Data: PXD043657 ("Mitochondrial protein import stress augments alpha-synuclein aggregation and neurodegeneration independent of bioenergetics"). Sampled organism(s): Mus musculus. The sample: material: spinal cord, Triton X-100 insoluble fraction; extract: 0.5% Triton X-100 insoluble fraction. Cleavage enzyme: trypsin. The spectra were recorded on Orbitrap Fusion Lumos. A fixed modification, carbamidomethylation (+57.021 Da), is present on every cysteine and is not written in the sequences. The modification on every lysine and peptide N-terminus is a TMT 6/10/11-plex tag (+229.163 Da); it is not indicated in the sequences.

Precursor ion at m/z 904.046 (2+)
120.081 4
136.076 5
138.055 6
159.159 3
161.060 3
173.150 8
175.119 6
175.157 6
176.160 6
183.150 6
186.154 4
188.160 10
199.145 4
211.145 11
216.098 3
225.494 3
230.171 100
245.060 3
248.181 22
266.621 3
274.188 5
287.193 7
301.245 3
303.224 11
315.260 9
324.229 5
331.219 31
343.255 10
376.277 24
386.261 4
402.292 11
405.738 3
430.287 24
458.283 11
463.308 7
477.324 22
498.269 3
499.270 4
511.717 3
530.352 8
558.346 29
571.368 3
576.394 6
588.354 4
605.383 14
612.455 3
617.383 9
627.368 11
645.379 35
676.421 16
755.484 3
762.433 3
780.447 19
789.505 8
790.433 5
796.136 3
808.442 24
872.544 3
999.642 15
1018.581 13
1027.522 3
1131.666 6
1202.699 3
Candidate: TVQSYPLLAQTK
Confidence in the match: 99%
Formula: C77[13C]8H141N17[15N]2O23 | Share of listed intensity explained: 72% | Backbone bonds with an ion: 10 of 11 | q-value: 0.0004 | Protein: FRY like transcription coactivator (Fryl, F8VQ05) | Precursor neutral mass: 1806.077 Da | Stretches of unproven order: P6-L7
Marked peaks:
  136.076 imm. Y
  183.150 int PL-CO
  211.145 int PL
  216.098 int QS
  230.171 tag ion
  303.224 a1
  324.229 int PLL
  331.219 b1
  376.277 y1
  402.292 a2
  430.287 b2
  477.324 y2
  530.352 a3
  558.346 b3
  588.354 y3-NH3
  605.383 y3
  617.383 a4
  627.368 b4-H2O
  645.379 b4
  676.421 y4
  780.447 a5
  789.505 y5
  790.433 b5-H2O
  808.442 b5
  999.642 y7
  1018.581 b7
  1131.666 b8
  1202.699 b9